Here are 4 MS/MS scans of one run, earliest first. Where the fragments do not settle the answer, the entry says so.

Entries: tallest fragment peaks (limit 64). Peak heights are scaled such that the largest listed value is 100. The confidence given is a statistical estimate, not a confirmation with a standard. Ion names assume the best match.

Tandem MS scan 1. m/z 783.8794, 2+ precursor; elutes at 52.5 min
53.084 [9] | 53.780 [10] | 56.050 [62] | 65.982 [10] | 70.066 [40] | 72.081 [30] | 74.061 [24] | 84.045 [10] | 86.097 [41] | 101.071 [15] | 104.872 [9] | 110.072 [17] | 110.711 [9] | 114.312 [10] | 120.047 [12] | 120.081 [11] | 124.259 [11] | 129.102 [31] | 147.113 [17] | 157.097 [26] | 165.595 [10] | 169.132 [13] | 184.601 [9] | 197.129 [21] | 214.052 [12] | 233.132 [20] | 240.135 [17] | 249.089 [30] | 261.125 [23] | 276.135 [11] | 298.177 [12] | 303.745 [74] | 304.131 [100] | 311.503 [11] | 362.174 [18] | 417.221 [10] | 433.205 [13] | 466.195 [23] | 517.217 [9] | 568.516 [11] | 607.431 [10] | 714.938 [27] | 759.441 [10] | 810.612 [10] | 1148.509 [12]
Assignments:
m/z 147.113: y1
m/z 466.195: y4
m/z 157.097: b2
m/z 304.131: b3
m/z 240.135: b3-CH4SO
m/z 129.102: a2
m/z 276.135: a3
m/z 362.174: int. M[Oxidation]LT
m/z 72.081: imm(V)
m/z 74.061: imm(T)
m/z 86.097: imm(L/I)
Potential peptides:
  GVM[Oxidation]LTGGGALLDGM[Oxidation]DK: very likely, 90%
Modifications: oxidation on M3 and oxidation on M14
Elemental formula: C64H111N17O24S2
Calculated mass: 1565.7429 Da
Neutral mass: 1565.744 Da

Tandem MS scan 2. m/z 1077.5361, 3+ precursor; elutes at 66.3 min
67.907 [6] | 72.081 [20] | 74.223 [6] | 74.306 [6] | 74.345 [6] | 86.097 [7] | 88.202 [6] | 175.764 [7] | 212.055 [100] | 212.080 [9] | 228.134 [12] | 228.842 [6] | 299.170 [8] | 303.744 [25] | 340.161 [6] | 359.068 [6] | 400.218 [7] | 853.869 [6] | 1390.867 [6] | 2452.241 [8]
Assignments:
m/z 228.134: b2
m/z 299.170: b3
m/z 400.218: b4
m/z 72.081: imm(V)
m/z 86.097: imm(L/I)
Potential peptides:
  NLATGEEVEVGEAVGTVAAQSIGEPGTQLTM[Oxidation]R: long shot, 35%
Neutral mass: 3229.586 Da

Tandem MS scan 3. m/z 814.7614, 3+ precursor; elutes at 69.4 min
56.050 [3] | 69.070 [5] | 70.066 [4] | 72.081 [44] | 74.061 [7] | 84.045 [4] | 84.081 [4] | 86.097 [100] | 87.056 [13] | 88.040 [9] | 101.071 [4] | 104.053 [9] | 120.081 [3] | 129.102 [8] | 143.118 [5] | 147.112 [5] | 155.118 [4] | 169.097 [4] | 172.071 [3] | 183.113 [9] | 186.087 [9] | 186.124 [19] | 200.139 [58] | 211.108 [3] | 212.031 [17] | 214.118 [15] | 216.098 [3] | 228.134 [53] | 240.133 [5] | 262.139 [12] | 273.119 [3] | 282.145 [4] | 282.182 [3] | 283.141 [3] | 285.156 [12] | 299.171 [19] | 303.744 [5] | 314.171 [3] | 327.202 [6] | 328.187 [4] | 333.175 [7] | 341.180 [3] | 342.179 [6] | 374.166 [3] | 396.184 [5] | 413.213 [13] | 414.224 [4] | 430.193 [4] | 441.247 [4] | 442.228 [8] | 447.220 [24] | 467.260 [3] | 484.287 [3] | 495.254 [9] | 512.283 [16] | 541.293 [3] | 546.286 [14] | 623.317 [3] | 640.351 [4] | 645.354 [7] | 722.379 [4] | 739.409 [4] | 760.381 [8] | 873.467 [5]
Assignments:
m/z 147.112: y1
m/z 74.061: y1++
m/z 262.139: y2
m/z 333.175: y3
m/z 447.220: y4
m/z 546.286: y5
m/z 645.354: y6
m/z 760.381: y7
m/z 873.467: y8
m/z 228.134: b2
m/z 299.171: b3
m/z 413.213: b4
m/z 512.283: b5
m/z 739.409: b7
m/z 129.102: y1-H2O
m/z 430.193: y4-NH3
m/z 211.108: b2-NH3
m/z 282.145: b3-NH3
m/z 396.184: b4-NH3
m/z 495.254: b5-NH3
m/z 623.317: b6-NH3
m/z 722.379: b7-NH3
m/z 87.056: a1
m/z 200.139: a2
m/z 484.287: a5
m/z 172.071: int. NG
m/z 186.087: int. AN
m/z 186.124: int. NV-CO
m/z 214.118: int. NV
m/z 216.098: int. TN
m/z 273.119: int. TNG
m/z 285.156: int. ANV
m/z 314.171: int. DVV
m/z 327.202: int. VQV
m/z 328.187: int. VLD
m/z 342.179: int. NVQ
m/z 374.166: int. TTNG
m/z 441.247: int. NVQV
m/z 442.228: int. NVLD
m/z 72.081: imm(V)
m/z 84.045: imm(Q-NH3)
m/z 84.081: imm(K-NH3)
m/z 86.097: imm(L/I)
m/z 88.040: imm(D)
m/z 101.071: imm(Q)
m/z 104.053: imm(M)
Potential peptides:
  NLANVQVMTTNGINVLDVVNADK: near certain, 99%
Modifications: none
Elemental formula: C103H176N30O36S
Calculated mass: 2441.2584 Da
Neutral mass: 2441.262 Da

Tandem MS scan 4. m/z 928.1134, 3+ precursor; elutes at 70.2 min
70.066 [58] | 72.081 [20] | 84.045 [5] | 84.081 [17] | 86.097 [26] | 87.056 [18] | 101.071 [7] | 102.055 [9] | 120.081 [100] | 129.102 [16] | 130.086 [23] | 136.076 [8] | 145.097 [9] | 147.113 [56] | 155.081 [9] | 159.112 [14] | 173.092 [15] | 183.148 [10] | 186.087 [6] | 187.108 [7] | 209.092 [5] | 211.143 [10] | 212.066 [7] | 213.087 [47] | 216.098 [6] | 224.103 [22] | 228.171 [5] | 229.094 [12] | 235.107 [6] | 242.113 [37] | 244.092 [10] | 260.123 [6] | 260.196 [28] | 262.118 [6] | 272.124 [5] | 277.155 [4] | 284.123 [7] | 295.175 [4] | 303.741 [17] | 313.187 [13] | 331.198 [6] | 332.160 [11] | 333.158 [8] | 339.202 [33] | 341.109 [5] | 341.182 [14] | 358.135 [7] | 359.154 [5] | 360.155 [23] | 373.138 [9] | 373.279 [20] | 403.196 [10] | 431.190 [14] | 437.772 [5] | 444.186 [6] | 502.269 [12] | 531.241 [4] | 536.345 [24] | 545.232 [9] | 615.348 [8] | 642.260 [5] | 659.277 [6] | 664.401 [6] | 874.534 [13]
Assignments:
m/z 147.113: y1
m/z 260.196: y2
m/z 373.279: y3
m/z 536.345: y4
m/z 664.401: y5
m/z 874.534: y7
m/z 437.772: y7++
m/z 173.092: b2
m/z 260.123: b3
m/z 531.241: b6
m/z 129.102: y1-H2O
m/z 130.086: y1-NH3
m/z 155.081: b2-H2O
m/z 242.113: b3-H2O
m/z 341.182: b4-H2O
m/z 145.097: a2
m/z 159.112: int. SV-CO
m/z 183.148: int. PL-CO
m/z 186.087: int. AN
m/z 187.108: int. SV
m/z 211.143: int. PL
m/z 213.087: int. PD
m/z 216.098: int. NE-CO
m/z 229.094: int. NN
m/z 244.092: int. NE
m/z 262.118: int. GGF
m/z 272.124: int. VGD
m/z 277.155: int. YL
m/z 284.123: int. APD
m/z 339.202: int. PLQ
m/z 358.135: int. NNE
m/z 359.154: int. SVGD
m/z 360.155: int. PDF
m/z 431.190: int. FAPD
m/z 545.232: int. PDFAN
m/z 615.348: int. PLQYL
m/z 659.277: int. PDFANN
m/z 70.066: imm(P)
m/z 72.081: imm(V)
m/z 84.045: imm(E-H2O)
m/z 84.081: imm(K-NH3)
m/z 86.097: imm(L/I)
m/z 87.056: imm(N)
m/z 101.071: imm(Q)
m/z 102.055: imm(E)
m/z 120.081: imm(F)
m/z 136.076: imm(Y)
Potential peptides:
  ATSVGDEGGFAPDFANNEEPLQYLIK: very likely, 90%
Modifications: none
Elemental formula: C124H184N30O43
Calculated mass: 2781.3134 Da
Neutral mass: 2781.318 Da

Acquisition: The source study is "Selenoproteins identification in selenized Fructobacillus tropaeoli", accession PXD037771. The sample was obtained from Fructobacillus tropaeoli. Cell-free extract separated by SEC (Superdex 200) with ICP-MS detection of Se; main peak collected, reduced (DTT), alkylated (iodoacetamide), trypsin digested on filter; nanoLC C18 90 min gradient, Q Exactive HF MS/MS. Recorded for this sample: strain: CRL 2034; material: cell-free extract; medium: MRSf; time: 24 h growth; extract: size-exclusion chromatography selenium peak fraction, trypsin digest. Proteins were digested with trypsin. MS/MS on Q Exactive HF, fragmentation by HCD.